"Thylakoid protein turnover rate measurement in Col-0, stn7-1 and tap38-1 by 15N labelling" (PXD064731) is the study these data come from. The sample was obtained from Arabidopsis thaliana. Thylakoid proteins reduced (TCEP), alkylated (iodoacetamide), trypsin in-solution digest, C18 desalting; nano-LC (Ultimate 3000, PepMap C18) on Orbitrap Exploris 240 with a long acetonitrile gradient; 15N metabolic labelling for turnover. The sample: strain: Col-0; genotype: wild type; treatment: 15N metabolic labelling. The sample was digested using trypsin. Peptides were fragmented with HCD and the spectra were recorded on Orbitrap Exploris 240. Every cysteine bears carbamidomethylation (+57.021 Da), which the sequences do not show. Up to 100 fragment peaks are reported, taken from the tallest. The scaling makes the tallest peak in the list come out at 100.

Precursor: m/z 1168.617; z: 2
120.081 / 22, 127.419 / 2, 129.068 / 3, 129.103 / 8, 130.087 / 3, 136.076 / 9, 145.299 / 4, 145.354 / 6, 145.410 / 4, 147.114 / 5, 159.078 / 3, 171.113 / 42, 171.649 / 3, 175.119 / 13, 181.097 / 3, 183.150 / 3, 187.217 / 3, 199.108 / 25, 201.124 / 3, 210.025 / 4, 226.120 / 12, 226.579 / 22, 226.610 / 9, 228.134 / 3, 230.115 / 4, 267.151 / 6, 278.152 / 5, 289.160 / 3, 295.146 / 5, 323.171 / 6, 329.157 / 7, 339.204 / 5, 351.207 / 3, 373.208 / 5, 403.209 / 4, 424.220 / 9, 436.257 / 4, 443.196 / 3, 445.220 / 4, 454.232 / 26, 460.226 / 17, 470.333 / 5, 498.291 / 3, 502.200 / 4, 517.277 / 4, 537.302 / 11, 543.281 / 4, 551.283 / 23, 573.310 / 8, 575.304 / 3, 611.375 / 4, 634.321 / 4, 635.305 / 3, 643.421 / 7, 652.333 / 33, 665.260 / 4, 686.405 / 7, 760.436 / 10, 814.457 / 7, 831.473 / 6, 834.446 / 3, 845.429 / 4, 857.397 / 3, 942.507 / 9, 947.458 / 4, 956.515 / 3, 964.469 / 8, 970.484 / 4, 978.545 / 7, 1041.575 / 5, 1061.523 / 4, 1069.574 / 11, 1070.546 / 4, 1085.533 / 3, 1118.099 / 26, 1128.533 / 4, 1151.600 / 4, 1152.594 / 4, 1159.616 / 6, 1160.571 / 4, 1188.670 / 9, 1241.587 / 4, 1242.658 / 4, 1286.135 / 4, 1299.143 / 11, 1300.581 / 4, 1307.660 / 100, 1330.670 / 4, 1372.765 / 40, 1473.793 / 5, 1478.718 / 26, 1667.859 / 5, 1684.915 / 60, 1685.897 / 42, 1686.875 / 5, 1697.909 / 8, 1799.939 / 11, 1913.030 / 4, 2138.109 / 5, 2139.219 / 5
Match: TPPQLDPNTPSPIFAGSTGGLLR
Probability correct: 99%
Also possible: none
Calculated mass: 2335.2172 Da
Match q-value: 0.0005
Order not shown by the fragments: P3-Q4, P7-N8, P12-I13, G16-L22
What each peak is:
120.081	immonium F
129.068	int(AG)
159.078	int(TG)
171.113	a2
175.119	y1
181.097	b2-H2O
199.108	b2
226.120	int(PQ)
228.134	int(GGL)
278.152	b3-H2O
323.171	int(PPQ)
339.204	int(PQL)
424.220	b4
436.257	int(PPQL)
454.232	int(PQLD)
537.302	b5
551.283	int(PPQLD)
634.321	b6-H2O
635.305	b6-NH3
652.333	b6
760.436	y8
814.457	y9-NH3
831.473	y9
834.446	y17-NH3 2+
845.429	b8-H2O
947.458	b9-NH3
964.469	b9
978.545	y10
1061.523	b10
1069.574	y21 2+
1118.099	y22 2+
1159.616	p-H2O 2+
1188.670	y12
1372.765	y14
1473.793	y15
1667.859	y17-NH3
1684.915	y17
1799.939	y18
1913.030	y19
2138.109	y21